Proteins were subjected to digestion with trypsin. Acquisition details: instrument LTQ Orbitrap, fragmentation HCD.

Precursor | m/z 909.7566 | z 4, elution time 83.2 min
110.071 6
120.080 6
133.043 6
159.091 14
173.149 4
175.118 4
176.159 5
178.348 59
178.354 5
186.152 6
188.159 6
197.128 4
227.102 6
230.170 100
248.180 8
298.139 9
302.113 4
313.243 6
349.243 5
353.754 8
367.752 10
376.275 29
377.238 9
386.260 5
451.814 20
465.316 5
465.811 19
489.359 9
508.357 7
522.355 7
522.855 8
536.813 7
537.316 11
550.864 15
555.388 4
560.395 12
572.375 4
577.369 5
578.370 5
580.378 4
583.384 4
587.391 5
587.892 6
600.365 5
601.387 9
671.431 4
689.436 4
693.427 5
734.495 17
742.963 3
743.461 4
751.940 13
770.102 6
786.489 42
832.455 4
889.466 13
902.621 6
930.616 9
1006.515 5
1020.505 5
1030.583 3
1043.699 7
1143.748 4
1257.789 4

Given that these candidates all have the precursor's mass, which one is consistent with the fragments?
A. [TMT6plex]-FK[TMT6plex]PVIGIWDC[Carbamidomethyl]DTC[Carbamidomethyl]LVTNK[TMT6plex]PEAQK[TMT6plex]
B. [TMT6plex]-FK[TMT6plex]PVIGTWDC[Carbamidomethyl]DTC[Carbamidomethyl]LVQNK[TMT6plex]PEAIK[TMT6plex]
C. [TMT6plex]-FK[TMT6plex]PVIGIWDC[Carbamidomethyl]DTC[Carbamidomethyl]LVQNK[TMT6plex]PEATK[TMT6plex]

Best fit: B

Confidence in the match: 0.99
Peak identities: immonium F = 120.080, immonium C(cam) = 133.043, immonium W = 159.091, int. PV = 197.128, int. PE = 227.102, whole tag = 230.170, int. PEA = 298.139, int. WD = 302.113, a1 = 349.243, b2^2+ = 367.752, y1 = 376.275, b1 = 377.238, b4^2+ = 465.811, y2 = 489.359, b5^2+ = 522.355, b5^2+ M+1 = 522.855, b6^2+ = 550.864, y3 = 560.395, y6^2+ = 572.375, int. QNK[TMT6plex] = 600.365, b7^2+ = 601.387, y4-18 = 671.431, y4 = 689.436, y8^2+ = 693.427, b2 = 734.495, y9^2+ = 742.963, y9^2+ M+1 = 743.461, b9^2+ = 751.940, y5 = 786.489, b11^2+ = 889.466, a4 = 902.621, b4 = 930.616, b5 = 1043.699, y6 = 1143.748, y7 = 1257.789